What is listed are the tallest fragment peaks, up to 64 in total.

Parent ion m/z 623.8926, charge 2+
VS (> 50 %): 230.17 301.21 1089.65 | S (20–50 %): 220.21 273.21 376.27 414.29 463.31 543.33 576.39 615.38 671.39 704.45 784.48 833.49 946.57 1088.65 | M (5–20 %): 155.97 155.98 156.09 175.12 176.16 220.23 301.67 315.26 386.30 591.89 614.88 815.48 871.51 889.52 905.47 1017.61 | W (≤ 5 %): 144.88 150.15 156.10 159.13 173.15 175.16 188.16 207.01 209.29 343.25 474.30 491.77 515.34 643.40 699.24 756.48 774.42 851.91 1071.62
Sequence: (tmt)-AIEQISK(tmt) - very high
Mods: a TMT 6/10/11-plex tag on the N-terminus and a TMT 6/10/11-plex tag on K7; Chemical formula: C50[13C]8H101N11[15N]2O16; Calculated mass: 1245.7698 Da; Explained intensity: 66%; Cleavages seen: 6 of 6; Protein match: Transcription termination/antitermination protein NusA (nusA, A0A6P1ZGN3); Location: 8-14
Ions assigned:
376.27,y1
463.31,y2
576.39,y3
704.45,y4
833.49,y5
946.57,y6
301.21,b1
414.29,b2
543.33,b3
671.39,b4
784.48,b5
871.51,b6
815.48,y5-H2O
273.21,a1
386.30,a2
515.34,a3
643.40,a4
756.48,a5
614.88,prec-H2O(2+)
230.17,tag ion
615.38,prec-H2O(2+) 13C

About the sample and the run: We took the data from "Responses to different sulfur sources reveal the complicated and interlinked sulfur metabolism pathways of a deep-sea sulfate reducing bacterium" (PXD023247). The sample comes from Oceanidesulfovibrio marinus. Conditions of this sample: run type: fraction series; strain: CS1; material: cells. Enzyme: trypsin. Instrument used: Q Exactive Plus. Fragmentation used: HCD.